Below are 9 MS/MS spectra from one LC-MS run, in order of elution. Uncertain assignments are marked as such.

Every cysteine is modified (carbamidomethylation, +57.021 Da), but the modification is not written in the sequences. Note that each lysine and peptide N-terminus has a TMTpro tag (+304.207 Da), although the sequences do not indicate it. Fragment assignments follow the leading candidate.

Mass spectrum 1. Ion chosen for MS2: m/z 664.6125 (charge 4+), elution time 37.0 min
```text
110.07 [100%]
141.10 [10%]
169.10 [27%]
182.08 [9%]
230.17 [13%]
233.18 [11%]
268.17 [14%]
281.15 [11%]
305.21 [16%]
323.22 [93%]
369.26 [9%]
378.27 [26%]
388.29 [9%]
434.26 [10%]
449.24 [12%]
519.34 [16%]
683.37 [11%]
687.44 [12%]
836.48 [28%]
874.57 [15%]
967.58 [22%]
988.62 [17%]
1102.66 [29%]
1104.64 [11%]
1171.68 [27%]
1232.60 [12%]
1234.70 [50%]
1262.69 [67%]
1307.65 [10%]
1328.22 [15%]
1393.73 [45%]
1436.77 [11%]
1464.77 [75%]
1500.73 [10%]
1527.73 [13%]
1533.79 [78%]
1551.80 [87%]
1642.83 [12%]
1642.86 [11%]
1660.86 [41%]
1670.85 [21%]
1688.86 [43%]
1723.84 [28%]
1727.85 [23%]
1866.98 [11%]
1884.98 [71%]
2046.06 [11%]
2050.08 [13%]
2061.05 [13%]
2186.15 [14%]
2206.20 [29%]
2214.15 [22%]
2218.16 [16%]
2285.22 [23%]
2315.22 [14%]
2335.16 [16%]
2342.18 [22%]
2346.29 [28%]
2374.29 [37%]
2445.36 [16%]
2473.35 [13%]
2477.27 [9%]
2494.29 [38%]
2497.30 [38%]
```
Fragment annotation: no ion series assigned
Sequence: unassigned

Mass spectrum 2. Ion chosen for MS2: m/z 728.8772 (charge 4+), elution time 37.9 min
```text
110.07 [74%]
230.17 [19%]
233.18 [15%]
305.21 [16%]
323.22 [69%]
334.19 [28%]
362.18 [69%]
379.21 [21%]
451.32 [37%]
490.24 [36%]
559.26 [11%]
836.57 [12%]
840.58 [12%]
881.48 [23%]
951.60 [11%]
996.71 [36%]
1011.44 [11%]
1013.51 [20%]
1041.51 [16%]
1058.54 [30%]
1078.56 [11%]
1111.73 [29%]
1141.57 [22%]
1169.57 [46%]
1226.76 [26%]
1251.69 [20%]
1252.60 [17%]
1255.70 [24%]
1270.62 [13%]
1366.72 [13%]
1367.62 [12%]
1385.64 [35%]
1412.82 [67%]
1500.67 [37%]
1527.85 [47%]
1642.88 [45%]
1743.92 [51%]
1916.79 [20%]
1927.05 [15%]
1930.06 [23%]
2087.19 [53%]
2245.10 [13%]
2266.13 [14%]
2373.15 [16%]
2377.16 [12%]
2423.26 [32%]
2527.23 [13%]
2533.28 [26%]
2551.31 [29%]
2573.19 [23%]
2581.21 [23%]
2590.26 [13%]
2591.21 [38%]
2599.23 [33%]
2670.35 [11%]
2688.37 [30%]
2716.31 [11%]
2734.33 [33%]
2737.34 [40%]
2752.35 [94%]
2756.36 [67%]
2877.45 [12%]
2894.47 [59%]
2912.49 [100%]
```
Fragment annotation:
m/z 451.32: y1 +K
m/z 996.71: y3 +LK
m/z 1111.73: y4 +D
m/z 1226.76: y5 +D
m/z 1412.82: y7 +GE
m/z 1527.85: y8 +D
m/z 1642.88: y9 +D
m/z 1743.92: y10 +T
m/z 1058.54: b6
m/z 1169.57: b7 +Q[Ammonia-loss]
m/z 1270.62: b8 +T
m/z 1385.64: b9 +D
m/z 1500.67: b10 +D
m/z 1916.79: b14
m/z 881.48: b5-NH3
m/z 1041.51: b6-NH3
m/z 1252.60: b8-H2O
m/z 1367.62: b9-H2O
m/z 1141.57: a7
m/z 2912.49: precursor
m/z 379.21: internal LHQ
m/z 110.07: Imm-H
m/z 305.21: tag ion
Sequence: QLHQSCQ[Ammonia-loss]TDDGEDDLKK
How sure: 35%
Alternative assignments: QLHQ[Ammonia-loss]SCQTDDGEDDLKK, probability 20%; Q[Ammonia-loss]LHQSCQTDDGEDDLKK, probability 20%; none of these, probability 25%

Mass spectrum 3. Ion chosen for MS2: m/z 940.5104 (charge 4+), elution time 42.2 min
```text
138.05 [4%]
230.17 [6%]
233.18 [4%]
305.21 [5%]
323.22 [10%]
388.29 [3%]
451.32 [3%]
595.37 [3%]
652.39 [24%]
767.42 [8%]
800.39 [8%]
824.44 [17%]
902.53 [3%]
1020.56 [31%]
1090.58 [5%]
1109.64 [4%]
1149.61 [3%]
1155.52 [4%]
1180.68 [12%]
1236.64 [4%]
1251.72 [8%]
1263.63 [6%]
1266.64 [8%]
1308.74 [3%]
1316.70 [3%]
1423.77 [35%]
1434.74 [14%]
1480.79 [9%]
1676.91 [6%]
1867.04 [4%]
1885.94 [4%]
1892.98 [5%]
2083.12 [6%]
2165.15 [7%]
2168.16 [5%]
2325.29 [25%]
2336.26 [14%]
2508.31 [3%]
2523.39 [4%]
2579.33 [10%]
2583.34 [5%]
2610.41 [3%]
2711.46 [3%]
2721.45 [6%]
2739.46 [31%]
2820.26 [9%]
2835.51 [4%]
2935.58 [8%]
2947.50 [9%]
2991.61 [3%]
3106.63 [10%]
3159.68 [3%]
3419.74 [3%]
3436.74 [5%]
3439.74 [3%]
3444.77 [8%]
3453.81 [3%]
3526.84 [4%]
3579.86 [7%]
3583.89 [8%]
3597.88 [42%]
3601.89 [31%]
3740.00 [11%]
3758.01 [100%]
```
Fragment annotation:
m/z 451.32: y1 +K
m/z 595.37: y3 +GS
m/z 652.39: y4 +G
m/z 767.42: y5 +N[Deamidated]
m/z 824.44: y6 +G
m/z 1020.56: y8 +PV
m/z 1149.61: y9 +E
m/z 1236.64: y10 +S
m/z 1434.74: y12 +PT
m/z 1867.04: y13 +K
m/z 2083.12: y15 +SE
m/z 2336.26: y18 +GPV
m/z 2508.31: y20 +GD
m/z 2579.33: y21 +A
m/z 1109.64: b5
m/z 1180.68: b6 +A
m/z 1251.72: b7 +A
m/z 1308.74: b8 +G
m/z 1423.77: b9 +D
m/z 1480.79: b10 +G
m/z 1676.91: b12 +PV
m/z 1892.98: b14 +SE
m/z 2325.29: b15 +K
m/z 2523.39: b17 +PT
m/z 2610.41: b18 +S
m/z 2739.46: b19 +E
m/z 2935.58: b21 +PV
m/z 2165.15: y16-NH3
m/z 2721.45: b19-H2O
m/z 2711.46: a19
m/z 305.21: tag ion
Sequence: GGKEEAAGDGPVSEKPTSEPVGN[Deamidated]GGSK
How sure: 99%
Alternative assignments: none

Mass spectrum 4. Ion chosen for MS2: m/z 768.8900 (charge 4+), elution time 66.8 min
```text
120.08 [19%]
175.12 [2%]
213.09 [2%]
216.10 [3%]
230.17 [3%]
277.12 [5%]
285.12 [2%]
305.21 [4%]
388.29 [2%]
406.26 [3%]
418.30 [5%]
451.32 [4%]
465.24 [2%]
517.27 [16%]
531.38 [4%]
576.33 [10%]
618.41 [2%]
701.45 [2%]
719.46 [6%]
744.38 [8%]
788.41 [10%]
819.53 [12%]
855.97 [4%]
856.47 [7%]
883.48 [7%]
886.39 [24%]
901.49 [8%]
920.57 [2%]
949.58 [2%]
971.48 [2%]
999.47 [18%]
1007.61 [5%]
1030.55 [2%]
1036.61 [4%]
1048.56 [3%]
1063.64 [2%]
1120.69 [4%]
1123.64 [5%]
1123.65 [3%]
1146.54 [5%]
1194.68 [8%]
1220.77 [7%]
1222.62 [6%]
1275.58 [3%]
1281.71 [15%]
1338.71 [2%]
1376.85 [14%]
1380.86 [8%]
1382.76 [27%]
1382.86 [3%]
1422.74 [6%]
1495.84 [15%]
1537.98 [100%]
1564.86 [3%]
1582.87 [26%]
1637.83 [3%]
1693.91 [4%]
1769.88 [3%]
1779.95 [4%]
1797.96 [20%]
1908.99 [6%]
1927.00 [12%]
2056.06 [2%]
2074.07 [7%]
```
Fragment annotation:
m/z 175.12: y1 +R
m/z 517.27: y5
m/z 949.58: y6 +K
m/z 1036.61: y7 +S
m/z 1123.64: y8 +S
m/z 1194.68: y9 +A
m/z 1281.71: y10 +S
m/z 1382.76: y11 +T
m/z 1495.84: y12 +L
m/z 1582.87: y13 +S
m/z 855.97: y14++ +Q
m/z 1797.96: y15 +S
m/z 1927.00: y16 +E
m/z 2074.07: y17 +F
m/z 406.26: b1 +T
m/z 886.39: b5
m/z 999.47: b6 +L
m/z 1146.54: b7 +F
m/z 1275.58: b8 +E
m/z 1564.86: y13-H2O
m/z 1693.91: y14-NH3
m/z 1779.95: y15-H2O
m/z 1908.99: y16-H2O
m/z 2056.06: y17-H2O
m/z 576.33: b3-H3PO4
m/z 788.41: b5-H3PO4
m/z 901.49: b6-H3PO4
m/z 1048.56: b7-H3PO4
m/z 971.48: a6
m/z 213.09: internal PD
m/z 216.10: internal SQ
m/z 277.12: internal FE
m/z 120.08: Imm-F
m/z 305.21: tag ion
m/z 856.47: y14++ isotope
Sequence: TTS[Phospho]PDLFESQSLTSASSKPSSAR
How sure: 85%
Alternative assignments: TT[Phospho]SPDLFESQSLTSASSKPSSAR, probability 10%

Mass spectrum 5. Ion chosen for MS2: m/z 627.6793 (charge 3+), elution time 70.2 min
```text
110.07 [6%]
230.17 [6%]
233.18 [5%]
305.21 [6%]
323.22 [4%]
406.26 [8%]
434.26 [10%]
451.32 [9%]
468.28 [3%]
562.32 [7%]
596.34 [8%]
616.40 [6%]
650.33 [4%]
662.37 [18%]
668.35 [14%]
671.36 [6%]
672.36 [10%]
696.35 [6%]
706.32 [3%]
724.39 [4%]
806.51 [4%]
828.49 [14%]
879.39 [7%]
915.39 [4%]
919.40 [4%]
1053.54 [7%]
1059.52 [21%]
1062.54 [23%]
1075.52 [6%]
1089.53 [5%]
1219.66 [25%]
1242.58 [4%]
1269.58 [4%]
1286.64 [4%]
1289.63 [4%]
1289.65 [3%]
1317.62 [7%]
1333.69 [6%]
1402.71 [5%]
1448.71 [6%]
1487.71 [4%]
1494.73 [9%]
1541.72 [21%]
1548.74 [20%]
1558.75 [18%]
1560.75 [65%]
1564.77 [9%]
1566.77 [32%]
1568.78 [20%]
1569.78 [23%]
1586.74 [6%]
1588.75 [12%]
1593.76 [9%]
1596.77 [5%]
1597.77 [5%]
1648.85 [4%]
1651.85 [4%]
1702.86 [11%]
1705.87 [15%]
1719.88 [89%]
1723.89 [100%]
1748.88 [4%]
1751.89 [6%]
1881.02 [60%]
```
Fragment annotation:
m/z 451.32: y1 +K
m/z 806.51: y4 +NQI
m/z 1219.66: y7 +LYD[Cation:Na]
m/z 724.39: y9++ +LD
m/z 434.26: b1 +E
m/z 662.37: b3 +LD
m/z 1075.52: b6 +LYD[Cation:Na]
m/z 1317.62: b8 +NQ
m/z 406.26: a1
m/z 1289.63: a8
m/z 1881.02: precursor
m/z 305.21: tag ion
Sequence: ELDLYDNQIK plus a sodium ion in place of a proton (+21.982 Da), site not determined
How sure: 35%
Alternative assignments: none of these, probability 65%

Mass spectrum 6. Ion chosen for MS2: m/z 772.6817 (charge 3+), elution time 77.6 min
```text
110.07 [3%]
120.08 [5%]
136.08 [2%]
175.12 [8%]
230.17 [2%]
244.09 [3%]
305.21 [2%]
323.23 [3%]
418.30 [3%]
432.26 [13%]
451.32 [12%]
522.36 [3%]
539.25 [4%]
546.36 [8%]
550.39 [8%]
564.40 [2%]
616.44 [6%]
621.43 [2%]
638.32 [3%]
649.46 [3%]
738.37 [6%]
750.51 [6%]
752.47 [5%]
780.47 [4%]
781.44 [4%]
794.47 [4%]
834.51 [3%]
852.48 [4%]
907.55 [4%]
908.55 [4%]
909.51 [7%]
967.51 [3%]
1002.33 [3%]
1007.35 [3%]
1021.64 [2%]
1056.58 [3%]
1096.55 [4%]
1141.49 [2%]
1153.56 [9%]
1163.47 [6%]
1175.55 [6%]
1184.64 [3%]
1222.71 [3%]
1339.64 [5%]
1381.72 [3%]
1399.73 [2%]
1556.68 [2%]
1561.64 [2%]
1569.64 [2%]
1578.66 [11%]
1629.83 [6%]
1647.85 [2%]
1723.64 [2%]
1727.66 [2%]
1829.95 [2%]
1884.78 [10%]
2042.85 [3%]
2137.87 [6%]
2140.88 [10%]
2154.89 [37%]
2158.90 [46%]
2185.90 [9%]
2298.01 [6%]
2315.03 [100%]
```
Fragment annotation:
m/z 175.12: y1 +R
m/z 432.26: y4 +ASV
m/z 1153.56: y10
m/z 1578.66: y13 +QCD[Cation:Na]
m/z 738.37: b4
m/z 1163.47: b7 +QCD[Cation:Na]
m/z 1569.64: b10 +YGW
m/z 1884.78: b13 +LSD
m/z 2042.85: b15 +AS
m/z 1561.64: y13-NH3
m/z 120.08: Imm-F
m/z 136.08: Imm-Y
m/z 305.21: tag ion
Sequence: NGFDQCDYGWLSDASVR, carrying a sodium ion in place of a proton (+21.982 Da) at an undetermined site
How sure: 40%
Alternative assignments: none of these, probability 60%

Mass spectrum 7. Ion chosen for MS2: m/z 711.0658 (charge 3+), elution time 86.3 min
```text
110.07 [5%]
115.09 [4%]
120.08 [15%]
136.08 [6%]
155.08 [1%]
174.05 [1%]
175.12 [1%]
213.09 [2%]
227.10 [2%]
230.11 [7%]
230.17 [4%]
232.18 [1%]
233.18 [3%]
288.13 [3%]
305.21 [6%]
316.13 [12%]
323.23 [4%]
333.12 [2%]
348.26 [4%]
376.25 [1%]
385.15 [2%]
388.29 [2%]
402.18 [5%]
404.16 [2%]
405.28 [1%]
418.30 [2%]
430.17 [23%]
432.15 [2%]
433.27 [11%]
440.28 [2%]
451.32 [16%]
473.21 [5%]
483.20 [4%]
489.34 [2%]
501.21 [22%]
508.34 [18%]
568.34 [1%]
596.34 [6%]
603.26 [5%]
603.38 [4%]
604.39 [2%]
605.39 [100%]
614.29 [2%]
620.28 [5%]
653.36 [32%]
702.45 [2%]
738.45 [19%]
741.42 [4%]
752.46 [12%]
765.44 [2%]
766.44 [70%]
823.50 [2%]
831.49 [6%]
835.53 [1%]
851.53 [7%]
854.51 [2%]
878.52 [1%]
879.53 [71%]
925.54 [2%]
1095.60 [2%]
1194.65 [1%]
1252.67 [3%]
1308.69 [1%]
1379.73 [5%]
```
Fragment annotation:
m/z 451.32: y1 +K
m/z 508.34: y2 +G
m/z 605.39: y3 +P
m/z 752.46: y4 +F
m/z 823.50: y5 +A
m/z 1252.67: y8 +PW[Dioxidation]N
m/z 433.27: b1 +Q
m/z 596.34: b2 +Y
m/z 653.36: b3 +G
m/z 766.44: b4 +I
m/z 879.53: b5 +I
m/z 1194.65: b7 +PW[Dioxidation]
m/z 1308.69: b8 +N
m/z 1379.73: b9 +A
m/z 405.28: a1
m/z 568.34: a2
m/z 738.45: a4
m/z 851.53: a5
m/z 155.08: internal PG
m/z 288.13: internal PW[Dioxidation]-CO
m/z 316.13: internal PW[Dioxidation]
m/z 333.12: internal W[Dioxidation]N
m/z 404.16: internal W[Dioxidation]NA
m/z 430.17: internal PW[Dioxidation]N
m/z 501.21: internal PW[Dioxidation]NA
m/z 120.08: Imm-F
m/z 136.08: Imm-Y
m/z 305.21: tag ion
Sequence: QYGIIPW[Dioxidation]NAFPGK
How sure: 90%
Alternative assignments: none

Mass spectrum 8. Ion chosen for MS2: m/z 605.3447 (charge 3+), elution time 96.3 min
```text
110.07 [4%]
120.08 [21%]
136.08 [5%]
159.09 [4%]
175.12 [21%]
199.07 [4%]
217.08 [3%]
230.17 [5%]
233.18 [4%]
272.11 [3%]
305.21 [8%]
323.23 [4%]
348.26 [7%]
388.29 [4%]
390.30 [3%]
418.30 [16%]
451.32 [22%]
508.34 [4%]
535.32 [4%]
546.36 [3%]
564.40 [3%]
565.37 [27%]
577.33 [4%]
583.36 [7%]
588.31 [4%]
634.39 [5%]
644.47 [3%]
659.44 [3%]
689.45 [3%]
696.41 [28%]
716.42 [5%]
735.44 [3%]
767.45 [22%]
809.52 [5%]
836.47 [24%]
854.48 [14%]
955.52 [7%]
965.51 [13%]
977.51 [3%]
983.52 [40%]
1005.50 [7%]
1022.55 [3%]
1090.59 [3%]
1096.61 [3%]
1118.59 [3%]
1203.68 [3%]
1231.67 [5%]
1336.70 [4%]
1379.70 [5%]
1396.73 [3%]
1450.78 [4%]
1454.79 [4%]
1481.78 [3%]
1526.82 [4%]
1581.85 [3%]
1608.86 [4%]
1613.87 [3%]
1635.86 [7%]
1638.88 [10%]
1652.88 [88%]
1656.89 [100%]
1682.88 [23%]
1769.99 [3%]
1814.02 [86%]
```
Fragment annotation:
m/z 175.12: y1 +R
m/z 583.36: y5
m/z 809.52: y7 +IL
m/z 1396.73: y12
m/z 418.30: b1 +I
m/z 565.37: b2 +F
m/z 696.41: b3 +M
m/z 767.45: b4 +A
m/z 854.48: b5 +S
m/z 1005.50: b6 +E[Cation:Na]
m/z 1118.59: b7 +I
m/z 1231.67: b8 +L
m/z 1526.82: b11 +PPT
m/z 1379.70: y12-NH3
m/z 836.47: b5-H2O
m/z 390.30: a1
m/z 977.51: a6
m/z 1090.59: a7
m/z 1203.68: a8
m/z 1814.02: precursor
m/z 120.08: Imm-F
m/z 305.21: tag ion
Sequence: IFMASEILPPTLR with a sodium ion in place of a proton (+21.982 Da) (unlocalised)
How sure: 90%
Alternative assignments: none

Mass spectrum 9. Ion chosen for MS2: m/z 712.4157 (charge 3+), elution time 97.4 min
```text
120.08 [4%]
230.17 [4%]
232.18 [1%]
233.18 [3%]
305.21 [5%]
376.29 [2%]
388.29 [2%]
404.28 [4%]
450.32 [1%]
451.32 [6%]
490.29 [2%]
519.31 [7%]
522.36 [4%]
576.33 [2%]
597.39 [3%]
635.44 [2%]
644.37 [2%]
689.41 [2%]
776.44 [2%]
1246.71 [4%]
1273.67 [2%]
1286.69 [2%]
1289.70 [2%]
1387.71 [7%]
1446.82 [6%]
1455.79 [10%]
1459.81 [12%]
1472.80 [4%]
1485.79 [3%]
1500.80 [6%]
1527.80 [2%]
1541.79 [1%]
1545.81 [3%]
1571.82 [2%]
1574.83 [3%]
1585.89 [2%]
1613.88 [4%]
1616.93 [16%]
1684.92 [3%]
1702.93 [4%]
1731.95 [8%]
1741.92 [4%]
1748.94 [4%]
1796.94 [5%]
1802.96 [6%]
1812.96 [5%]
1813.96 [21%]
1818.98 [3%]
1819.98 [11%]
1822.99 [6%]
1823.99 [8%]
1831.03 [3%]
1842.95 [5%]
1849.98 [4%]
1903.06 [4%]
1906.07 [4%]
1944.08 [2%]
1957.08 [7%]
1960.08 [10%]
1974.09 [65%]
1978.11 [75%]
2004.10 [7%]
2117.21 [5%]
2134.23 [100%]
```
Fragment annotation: no ion series assigned
Sequence: not identified

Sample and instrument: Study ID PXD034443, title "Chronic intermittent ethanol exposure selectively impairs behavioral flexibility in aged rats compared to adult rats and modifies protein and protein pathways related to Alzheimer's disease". Sample: Rattus norvegicus. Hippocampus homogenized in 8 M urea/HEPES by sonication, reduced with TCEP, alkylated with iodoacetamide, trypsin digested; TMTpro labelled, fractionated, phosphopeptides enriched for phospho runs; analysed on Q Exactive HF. Sample details: material: hippocampus; time: aged (70 weeks old at start); tmt mix: ethanol gavage and water gavage rats; fraction: 20. Protease used: trypsin. The spectra were recorded on Q Exactive HF.